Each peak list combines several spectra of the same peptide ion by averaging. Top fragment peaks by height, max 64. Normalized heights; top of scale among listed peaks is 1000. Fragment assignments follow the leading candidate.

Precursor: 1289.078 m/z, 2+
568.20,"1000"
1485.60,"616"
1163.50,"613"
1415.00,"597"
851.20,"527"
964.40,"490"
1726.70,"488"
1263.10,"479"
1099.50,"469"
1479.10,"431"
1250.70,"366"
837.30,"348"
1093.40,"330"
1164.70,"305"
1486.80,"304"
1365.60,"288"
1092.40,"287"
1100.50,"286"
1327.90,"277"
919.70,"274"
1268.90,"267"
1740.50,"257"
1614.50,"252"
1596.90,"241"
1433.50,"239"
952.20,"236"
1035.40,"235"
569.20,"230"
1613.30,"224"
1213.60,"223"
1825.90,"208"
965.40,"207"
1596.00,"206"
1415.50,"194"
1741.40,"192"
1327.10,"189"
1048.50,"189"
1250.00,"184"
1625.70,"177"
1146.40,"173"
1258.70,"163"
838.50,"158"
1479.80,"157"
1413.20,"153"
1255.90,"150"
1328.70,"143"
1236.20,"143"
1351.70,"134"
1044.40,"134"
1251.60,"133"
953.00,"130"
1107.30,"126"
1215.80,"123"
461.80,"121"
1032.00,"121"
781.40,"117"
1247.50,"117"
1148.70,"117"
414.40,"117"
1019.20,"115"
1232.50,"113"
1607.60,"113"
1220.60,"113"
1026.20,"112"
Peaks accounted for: 568.20 y6, 1485.60 y15, 1163.50 b10, 851.20 b7, 964.40 b8, 1726.70 y17, 1099.50 y11, 1250.70 b11, 837.30 y9, 1164.70 b10 13C, 1365.60 b12, 1092.40 b9, 1100.50 y11 13C, 569.20 y6 13C, 1825.90 y18, 965.40 b8 13C, 1625.70 b14, 1146.40 b10-NH3, 1251.60 b11 13C, 414.40 y4, 1232.50 b11-H2O, 1607.60 b14-H2O
Leading candidate: DPC[Carbamidomethyl]SYEVLQASDIM[Oxidation]DGPDPGAPVK
Match confidence: high, 99%
Lower-ranked matches: none found
Mods: carbamidomethylation on C3 and oxidation on M14; Calculated monoisotopic mass: 2576.1411 Da; Share of listed intensity explained: 47%; Taxon: Rattus norvegicus; Order not shown by the fragments: D1-E6, G16-D18, P19-G20, A21-K24

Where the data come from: The material is from Rattus norvegicus. Fragmentation | CID. Low-resolution MS/MS; allow 0.5 m/z on fragment masses.